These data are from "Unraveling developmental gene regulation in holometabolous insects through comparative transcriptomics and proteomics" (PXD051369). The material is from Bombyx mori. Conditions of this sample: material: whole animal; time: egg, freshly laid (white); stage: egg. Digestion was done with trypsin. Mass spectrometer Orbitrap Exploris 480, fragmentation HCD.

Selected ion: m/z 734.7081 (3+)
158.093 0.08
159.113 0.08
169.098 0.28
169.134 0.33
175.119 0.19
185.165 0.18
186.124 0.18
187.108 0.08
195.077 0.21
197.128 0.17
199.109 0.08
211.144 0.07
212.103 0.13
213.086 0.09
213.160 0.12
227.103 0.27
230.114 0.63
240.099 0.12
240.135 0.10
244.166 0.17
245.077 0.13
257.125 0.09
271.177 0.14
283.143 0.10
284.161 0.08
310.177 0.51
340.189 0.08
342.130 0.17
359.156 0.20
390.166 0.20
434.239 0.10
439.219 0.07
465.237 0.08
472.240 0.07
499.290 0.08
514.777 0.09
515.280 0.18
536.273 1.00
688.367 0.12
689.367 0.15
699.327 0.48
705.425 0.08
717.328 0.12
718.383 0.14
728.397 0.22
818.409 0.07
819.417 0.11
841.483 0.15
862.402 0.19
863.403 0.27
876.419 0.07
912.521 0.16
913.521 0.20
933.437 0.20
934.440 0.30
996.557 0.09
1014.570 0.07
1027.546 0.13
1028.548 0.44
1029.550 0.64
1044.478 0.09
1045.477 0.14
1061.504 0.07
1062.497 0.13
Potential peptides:
- TQELK[+57.0215]ALATQQAYYPEYK | 0.75
Measured neutral mass: 2201.102 Da
Peak labels: {"y2": 310.18, "y3": 439.22, "y4": 536.27, "y6": 862.40, "y7": 933.44, "y8": 1061.50, "b2": 230.11, "b3": 359.16, "b4": 472.24, "b6": 728.40, "b7": 841.48, "b8": 912.52, "y8-NH3": 1044.48, "b2-H2O": 212.10, "b2-NH3": 213.09, "b3-NH3": 342.13, "internal YPE": 390.17, "internal ELK[+57.0215]A": 499.29}